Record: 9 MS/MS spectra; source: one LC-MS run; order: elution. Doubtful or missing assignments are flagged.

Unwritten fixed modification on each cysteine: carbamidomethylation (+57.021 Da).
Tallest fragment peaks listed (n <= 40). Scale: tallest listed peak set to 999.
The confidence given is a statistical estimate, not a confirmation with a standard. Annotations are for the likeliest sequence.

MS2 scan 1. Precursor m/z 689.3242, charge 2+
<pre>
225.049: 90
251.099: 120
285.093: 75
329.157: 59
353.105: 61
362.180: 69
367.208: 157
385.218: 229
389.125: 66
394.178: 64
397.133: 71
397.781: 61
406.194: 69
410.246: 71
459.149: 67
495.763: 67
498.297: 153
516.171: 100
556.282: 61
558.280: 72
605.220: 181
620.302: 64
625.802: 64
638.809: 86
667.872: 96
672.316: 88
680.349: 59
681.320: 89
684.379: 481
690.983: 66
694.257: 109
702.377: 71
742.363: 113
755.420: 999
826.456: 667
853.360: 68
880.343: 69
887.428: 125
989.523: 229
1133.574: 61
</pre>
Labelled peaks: y3 +HTK = 385.218; y4 +I = 498.297; y5 +W = 684.379; y6 +A = 755.420; y7 +A = 826.456; y8 +Y = 989.523; y10 +GS = 1133.574; b4 = 389.125; b7 +YAA = 694.257; b8 +W = 880.343; y3-H2O = 367.208; y10-H2O++ = 558.280; b6-H2O = 605.220; int. SY = 251.099; int. AAW = 329.157
Candidate peptides:
  EDGSYAAWIHTK, probability 99%
Intensity explained: 66%
Residues whose order the peaks leave open: E1-D2, G3-S4, H10-K12

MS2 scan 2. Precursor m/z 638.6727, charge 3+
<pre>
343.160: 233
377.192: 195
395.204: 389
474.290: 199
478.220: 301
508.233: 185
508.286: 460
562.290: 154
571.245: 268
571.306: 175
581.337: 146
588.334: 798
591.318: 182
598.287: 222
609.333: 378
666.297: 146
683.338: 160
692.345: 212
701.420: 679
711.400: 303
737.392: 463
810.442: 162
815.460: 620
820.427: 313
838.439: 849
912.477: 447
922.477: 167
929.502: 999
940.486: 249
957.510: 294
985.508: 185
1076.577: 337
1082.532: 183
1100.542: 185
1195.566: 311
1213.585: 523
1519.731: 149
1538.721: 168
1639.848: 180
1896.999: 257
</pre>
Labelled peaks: y4 = 474.290; y5 +N = 588.334; y6 +I = 701.420; y7 +N = 815.460; y8 +N = 929.502; y9 +F = 1076.577; b3 +KEH = 395.204; b4 +I = 508.286; b5 +T = 609.333; b6 +Q = 737.392; b7 +T = 838.439; b8 +F = 985.508; b10 +NN = 1213.585; y5-NH3 = 571.306; y8-NH3 = 912.477; y14-NH3 = 1639.848; b3-H2O = 377.192; b5-H2O = 591.318; b7-H2O = 820.427; b9-NH3 = 1082.532; b13-NH3 = 1538.721; a5 = 581.337; a7 = 810.442; parent++ = 957.510; int. IND = 343.160
Candidate peptides:
  KEHITQTFNNINDLVK, probability 99%
Intensity explained: 75%
Residues whose order the peaks leave open: K1-H3, D13-K16

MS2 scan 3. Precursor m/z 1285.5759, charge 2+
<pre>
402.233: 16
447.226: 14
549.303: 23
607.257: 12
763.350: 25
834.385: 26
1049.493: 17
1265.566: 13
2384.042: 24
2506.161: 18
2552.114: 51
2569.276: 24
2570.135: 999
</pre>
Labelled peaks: y4 = 402.233; y5 +F = 549.303; y9 = 1049.493; y11 +SE = 1265.566; y21 = 2384.042; b4 = 447.226; b5 +C = 607.257; b7 +GV = 763.350; b8 +A = 834.385; parent = 2570.135
Candidate peptides:
  SVIM(+15.99)CGVAQEDVSENQEEFGPTK, probability 90%
Intensity explained: 93%
Residues whose order the peaks leave open: S1-V2, I3-M4, G6-V7, Q9-V12, S13-E14, N15-E18, G20-K23

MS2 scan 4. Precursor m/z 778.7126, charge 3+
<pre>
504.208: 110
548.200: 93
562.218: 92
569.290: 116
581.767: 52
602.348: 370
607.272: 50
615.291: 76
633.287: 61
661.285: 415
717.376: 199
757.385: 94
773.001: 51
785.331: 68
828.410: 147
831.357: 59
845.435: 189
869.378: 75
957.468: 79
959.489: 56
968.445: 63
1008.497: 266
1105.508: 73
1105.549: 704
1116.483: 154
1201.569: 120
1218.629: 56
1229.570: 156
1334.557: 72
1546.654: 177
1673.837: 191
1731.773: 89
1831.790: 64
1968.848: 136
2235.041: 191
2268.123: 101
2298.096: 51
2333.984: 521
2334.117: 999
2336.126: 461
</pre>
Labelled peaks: y6 = 602.348; y7 +D = 717.376; y8 +Q = 845.435; y9 +Y = 1008.497; y10 +P = 1105.549; y11 +L = 1218.629; y15 = 1673.837; b15 = 1731.773; y8-NH3 = 828.410; int. PYQD = 504.208; int. PKDDL = 569.290
Candidate peptides:
  VNGM(+15.99)EIPKDDLPYQDPSASIK via the M+1 peak, probability 90%
Intensity explained: 34%
Residues whose order the peaks leave open: V1-I6, P7-D10, P16-K21
Probable second peptide in the scan: MSFHAVDPDGDGHVTWDEYR, 3+, precursor 778.67. Ions: y6 = 869.378; y7 = 968.445; y8 = 1105.508; y13 = 1546.654; y16 = 1831.790; y17 = 1968.848

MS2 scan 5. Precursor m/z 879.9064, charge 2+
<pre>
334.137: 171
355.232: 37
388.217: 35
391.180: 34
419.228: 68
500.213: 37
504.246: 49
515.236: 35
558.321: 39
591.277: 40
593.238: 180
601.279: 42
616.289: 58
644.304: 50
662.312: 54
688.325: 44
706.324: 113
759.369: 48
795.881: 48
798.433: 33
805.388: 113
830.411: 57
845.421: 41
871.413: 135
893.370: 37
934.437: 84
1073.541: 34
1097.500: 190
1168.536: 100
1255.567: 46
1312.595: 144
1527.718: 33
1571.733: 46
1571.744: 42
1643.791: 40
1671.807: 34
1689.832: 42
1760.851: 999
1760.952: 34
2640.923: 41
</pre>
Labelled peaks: y3 +DEK = 391.180; y5 +SD = 593.238; y6 +L = 706.324; y7 +V = 805.388; y8 +E = 934.437; y9 +Y = 1097.500; y10 +A = 1168.536; y11 +S = 1255.567; y12 +G = 1312.595; b3 +FAD = 334.137; b5 +LG = 504.246; b6 +S = 591.277; b7 +A = 662.312; b7-H2O = 644.304
Candidate peptides:
  FADLGSAYEVLSDDEK, probability 99%
Intensity explained: 39%
Residues whose order the peaks leave open: F1-D3, S12-D13, D14-K16

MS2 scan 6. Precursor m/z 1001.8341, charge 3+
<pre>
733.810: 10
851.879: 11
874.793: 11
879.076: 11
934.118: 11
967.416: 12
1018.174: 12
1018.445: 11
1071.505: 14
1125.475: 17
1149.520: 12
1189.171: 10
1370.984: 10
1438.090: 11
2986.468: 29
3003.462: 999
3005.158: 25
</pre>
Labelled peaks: b11 = 1125.475; b14++ +GHF = 733.810; b16++ +VH = 851.879; parent = 3003.462
Candidate peptides:
  DSNAGELHVSDGHFVHFFAPANLSPLPK, probability 60%

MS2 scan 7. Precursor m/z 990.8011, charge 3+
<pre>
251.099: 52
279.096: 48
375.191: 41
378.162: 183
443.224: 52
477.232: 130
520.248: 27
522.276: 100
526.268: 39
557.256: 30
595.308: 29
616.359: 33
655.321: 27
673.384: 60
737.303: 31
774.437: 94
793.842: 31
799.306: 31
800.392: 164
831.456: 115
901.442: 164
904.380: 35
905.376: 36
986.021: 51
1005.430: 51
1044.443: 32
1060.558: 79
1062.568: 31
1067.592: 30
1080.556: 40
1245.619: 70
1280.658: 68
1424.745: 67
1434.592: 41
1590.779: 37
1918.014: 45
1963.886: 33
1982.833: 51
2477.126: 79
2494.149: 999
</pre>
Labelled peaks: y6 = 616.359; y7 +G = 673.384; y8 +T = 774.437; y9 +G = 831.456; y11 +TQ = 1060.558; y12++ +E = 595.308; y16 = 1590.779; y24 = 2494.149; b2 +DY = 279.096; b3 +V = 378.162; b4 +V = 477.232; y11-NH3++ = 522.276; y24-NH3 = 2477.126; a2 = 251.099
Candidate peptides:
  DYVVPPGTECYVTGWGETQGTGGEGLLK, probability 90%
Intensity explained: 61%
Residues whose order the peaks leave open: D1-Y2, P5-V12, T13-G16, T18-Q19, G23-K28

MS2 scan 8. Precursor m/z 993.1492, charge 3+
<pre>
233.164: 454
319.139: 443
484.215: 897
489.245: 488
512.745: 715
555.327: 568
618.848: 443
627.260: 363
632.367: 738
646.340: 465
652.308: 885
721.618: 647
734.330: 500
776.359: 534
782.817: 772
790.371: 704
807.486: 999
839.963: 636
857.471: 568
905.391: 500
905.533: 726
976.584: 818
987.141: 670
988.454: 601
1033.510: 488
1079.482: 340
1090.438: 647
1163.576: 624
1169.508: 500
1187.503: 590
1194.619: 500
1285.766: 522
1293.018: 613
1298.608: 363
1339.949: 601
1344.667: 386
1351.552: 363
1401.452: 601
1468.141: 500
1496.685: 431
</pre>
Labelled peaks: y8 = 905.533; y9 +A = 976.584; y11++ +PY = 618.848; y19++ = 1033.510; y21++ +PY = 1163.576; b4 = 489.245; b5 +Y = 652.308; a2 = 233.164; parent-H2O+++ = 987.141
Candidate peptides:
  FIMPYPYGPSEETNDPYAVFQTLGLK, probability 60%

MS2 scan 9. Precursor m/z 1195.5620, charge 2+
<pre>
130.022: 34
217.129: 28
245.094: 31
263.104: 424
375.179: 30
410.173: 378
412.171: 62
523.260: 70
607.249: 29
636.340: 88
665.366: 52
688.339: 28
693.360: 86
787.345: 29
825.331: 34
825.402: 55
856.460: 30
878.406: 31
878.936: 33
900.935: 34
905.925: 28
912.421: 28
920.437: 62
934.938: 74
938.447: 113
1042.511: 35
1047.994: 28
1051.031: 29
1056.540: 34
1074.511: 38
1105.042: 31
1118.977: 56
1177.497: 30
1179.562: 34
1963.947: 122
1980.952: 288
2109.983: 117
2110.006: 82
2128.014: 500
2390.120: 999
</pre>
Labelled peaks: y2 +PM(+15.99) = 263.104; y3 +F = 410.173; y4 +L = 523.260; y5 +L = 636.340; b6 = 693.360; b8 +MN = 938.447; b17 = 1980.952; b18 +F = 2128.014; y2-H2O = 245.094; y9-H2O = 1056.540; b8-H2O = 920.437; b17-NH3 = 1963.947; b18-H2O = 2110.006; parent = 2390.120
Candidate peptides:
  LVHDDIMNYNTFSGFLLFPM(+15.99), probability 90%
Intensity explained: 76%
Residues whose order the peaks leave open: L1-I6, M7-N8, Y9-F15, P19-M20

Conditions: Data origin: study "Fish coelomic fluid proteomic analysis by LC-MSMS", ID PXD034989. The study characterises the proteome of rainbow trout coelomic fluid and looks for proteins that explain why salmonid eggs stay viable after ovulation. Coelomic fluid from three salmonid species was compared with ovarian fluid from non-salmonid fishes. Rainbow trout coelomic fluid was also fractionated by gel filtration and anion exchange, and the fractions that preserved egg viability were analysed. Whole fluids stacked on NuPAGE gel and in-gel trypsin digested; HPLC fractions digested in solution. nanoLC on Aurora C18 column with 120 min (fluids) or 40 min (fractions) gradient, timsTOF Pro PASEF DDA. The proteins had been digested by trypsin. Instrument for these spectra: timsTOF Pro.